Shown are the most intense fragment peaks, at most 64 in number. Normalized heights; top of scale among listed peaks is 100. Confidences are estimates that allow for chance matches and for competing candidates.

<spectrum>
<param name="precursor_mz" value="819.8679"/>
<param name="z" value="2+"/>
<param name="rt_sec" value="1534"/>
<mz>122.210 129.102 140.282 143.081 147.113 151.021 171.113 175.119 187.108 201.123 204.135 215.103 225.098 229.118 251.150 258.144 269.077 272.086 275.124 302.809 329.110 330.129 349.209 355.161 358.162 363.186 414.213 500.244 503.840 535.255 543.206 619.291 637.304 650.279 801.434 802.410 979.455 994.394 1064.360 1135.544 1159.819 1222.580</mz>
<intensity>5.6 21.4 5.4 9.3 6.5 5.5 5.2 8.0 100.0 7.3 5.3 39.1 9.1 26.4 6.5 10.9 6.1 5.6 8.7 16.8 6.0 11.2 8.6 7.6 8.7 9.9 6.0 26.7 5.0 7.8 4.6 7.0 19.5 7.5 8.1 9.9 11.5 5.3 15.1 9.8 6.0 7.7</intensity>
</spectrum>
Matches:
1. DVDSSGVNDLHHSEK (prob. 0.99)
Elemental formula: C66H103N21O28; Calculated monoisotopic mass: 1637.7281 Da; Mass error: -4.2 ppm; Cleavages seen: 9 of 14; From protein: 26S proteasome regulatory subunit RPN3 (RPN3, P40016); Protein positions: 9-23; Taxon: Saccharomyces cerevisiae; Measured neutral mass: 1637.721 Da; Peptide ends: one end was not made by the enzyme; Stretches of unproven order: D1-V2, G6-V7, N8-L10, S13-E14
Assigned peaks: y1-H2O = 129.102; y1 = 147.113; a2 = 187.108; int. DL-CO = 201.123; b2 = 215.103; int. HS = 225.098; int. DL = 229.118; int. LH = 251.150; y2-H2O = 258.144; int. HH = 275.124; b3 = 330.129; y3 = 363.186; y4 = 500.244; b6-H2O = 543.206; y5-H2O = 619.291; y5 = 637.304; y8 = 979.455; y10 = 1135.544; y11 = 1222.580

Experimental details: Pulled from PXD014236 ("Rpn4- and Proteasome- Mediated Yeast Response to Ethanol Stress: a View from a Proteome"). The analysed material came from Saccharomyces cerevisiae. Sample details: medium: YPD. Digestion protease: trypsin. Acquisition instrument: Q Exactive HF.